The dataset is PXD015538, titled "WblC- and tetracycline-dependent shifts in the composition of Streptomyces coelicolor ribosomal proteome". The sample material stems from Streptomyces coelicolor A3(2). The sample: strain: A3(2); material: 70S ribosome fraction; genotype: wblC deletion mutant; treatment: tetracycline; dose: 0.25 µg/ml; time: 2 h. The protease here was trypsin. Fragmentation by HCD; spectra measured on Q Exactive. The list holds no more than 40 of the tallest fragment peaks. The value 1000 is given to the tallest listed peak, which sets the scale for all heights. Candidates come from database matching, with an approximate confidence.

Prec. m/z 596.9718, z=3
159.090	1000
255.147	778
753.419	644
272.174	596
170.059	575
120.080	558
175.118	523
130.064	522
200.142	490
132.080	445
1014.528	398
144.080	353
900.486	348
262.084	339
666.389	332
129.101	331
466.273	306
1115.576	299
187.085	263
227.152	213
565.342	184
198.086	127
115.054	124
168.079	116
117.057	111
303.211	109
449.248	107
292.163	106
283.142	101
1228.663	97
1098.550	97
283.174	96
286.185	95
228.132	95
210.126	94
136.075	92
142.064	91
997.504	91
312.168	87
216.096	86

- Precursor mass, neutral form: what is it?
  A neutral mass of 1787.894 Da follows from (m/z − 1.00728) × 3.

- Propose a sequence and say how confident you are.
  1. WLGGM[+15.9949]LTNFSTVYKR - secure

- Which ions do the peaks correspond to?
  120.08: imm. F | 136.08: imm. Y | 159.09: imm. W | 175.12: y1 | 198.09: int(TN-H2O) | 216.10: int(TN) | 228.13: int(LGG) | 262.08: int(GGM[+15.9949]) | 272.17: a2 | 283.17: y4(2+) | 286.19: y2-NH3 | 292.16: int(YK) | 303.21: y2 | 449.25: y3-NH3 | 466.27: y3 | 565.34: y4 | 666.39: y5 | 753.42: y6 | 900.49: y7 | 997.50: y8-NH3 | 1014.53: y8 | 1098.55: y9-NH3 | 1115.58: y9 | 1228.66: y10

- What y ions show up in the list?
  y1, y2, y3, y4, y5, y6, y7, y8, y9 and y10.

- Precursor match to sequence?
  theoretical_mz=596.9749; error=-5.2 ppm.

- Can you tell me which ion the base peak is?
  That peak, m/z 159.090, is imm. W: the immonium ion of tryptophan.